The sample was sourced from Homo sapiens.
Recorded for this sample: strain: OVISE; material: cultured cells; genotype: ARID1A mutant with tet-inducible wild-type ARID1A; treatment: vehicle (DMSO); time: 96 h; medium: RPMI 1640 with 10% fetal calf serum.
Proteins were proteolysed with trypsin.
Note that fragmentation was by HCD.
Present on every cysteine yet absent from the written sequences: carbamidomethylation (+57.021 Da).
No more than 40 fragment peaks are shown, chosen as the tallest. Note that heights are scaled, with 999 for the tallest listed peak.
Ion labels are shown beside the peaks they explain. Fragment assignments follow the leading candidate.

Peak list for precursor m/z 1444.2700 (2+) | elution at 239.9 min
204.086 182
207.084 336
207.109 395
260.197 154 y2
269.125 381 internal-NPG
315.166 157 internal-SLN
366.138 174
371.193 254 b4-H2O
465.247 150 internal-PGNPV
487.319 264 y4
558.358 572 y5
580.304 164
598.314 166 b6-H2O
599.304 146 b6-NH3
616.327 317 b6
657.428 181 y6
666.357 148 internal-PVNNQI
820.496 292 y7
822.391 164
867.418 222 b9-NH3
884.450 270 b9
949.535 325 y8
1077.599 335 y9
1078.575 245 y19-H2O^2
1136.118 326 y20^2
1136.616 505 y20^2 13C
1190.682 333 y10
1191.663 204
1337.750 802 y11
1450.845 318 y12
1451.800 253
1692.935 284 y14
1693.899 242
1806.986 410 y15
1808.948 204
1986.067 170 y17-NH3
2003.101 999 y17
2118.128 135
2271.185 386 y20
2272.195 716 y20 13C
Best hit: ISTSLNPGNPVNNQIFLQEYVANLLK via the M+1 peak - good, 85%; or something unlisted - speculative, 15%
Formula: C130H208N34O40
Intensity explained: 80%
Bond coverage: 14 of 25
Protein: Exportin-1 (XPO1, O14980)
Location: 958-983
Species: Homo sapiens
Measured neutral mass: 2886.525 Da (M+1 peak)
Stretches of unproven order: I1-N6, P7-N9, P10-V11, N13-Q14, N23-L24, L25-K26